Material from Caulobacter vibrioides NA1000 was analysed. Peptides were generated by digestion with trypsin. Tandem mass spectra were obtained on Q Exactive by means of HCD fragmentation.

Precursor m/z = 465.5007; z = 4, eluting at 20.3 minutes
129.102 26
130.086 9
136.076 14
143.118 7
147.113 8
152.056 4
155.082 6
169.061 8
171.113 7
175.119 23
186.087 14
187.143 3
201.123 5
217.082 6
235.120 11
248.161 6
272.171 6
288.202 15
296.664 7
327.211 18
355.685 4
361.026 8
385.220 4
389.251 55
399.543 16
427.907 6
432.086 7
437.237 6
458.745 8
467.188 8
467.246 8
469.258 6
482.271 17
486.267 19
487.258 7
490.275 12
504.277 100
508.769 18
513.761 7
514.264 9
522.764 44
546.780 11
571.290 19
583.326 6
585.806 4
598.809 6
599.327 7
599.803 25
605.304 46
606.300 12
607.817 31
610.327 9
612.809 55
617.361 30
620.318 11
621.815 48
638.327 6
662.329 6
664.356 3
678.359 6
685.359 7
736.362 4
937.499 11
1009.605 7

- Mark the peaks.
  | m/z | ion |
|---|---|
| 175.119 | y1+ +R |
| 288.202 | y2+ +L |
| 389.251 | y3+ +T |
| 504.277 | y4+ +D |
| 617.361 | y5+ +L |
| 599.327 | y10++ |
| 685.359 | y12++ +DG |
| 327.211 | b3+ +RIG |
| 490.275 | b4+ +Y |
| 605.304 | b5+ +D |
| 662.329 | b6+ +G |
| 522.764 | b9++ +PRE |
| 571.290 | b10++ +P |
| 621.815 | b11++ +T |
| 678.359 | b12++ +L |
| 486.267 | y4-H2O+ |
| 513.761 | b9-H2O++ |
| 612.809 | b11-H2O++ |
| 143.118 | internal IG-CO |
| 155.082 | internal GP |
| 171.113 | internal IG |
| 217.082 | internal DT |
| 136.076 | Y immonium |
| 514.264 | b9-H2O++ isotope |

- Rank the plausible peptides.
  #1 RIGYDGPREPTLDTLR | confident, 99%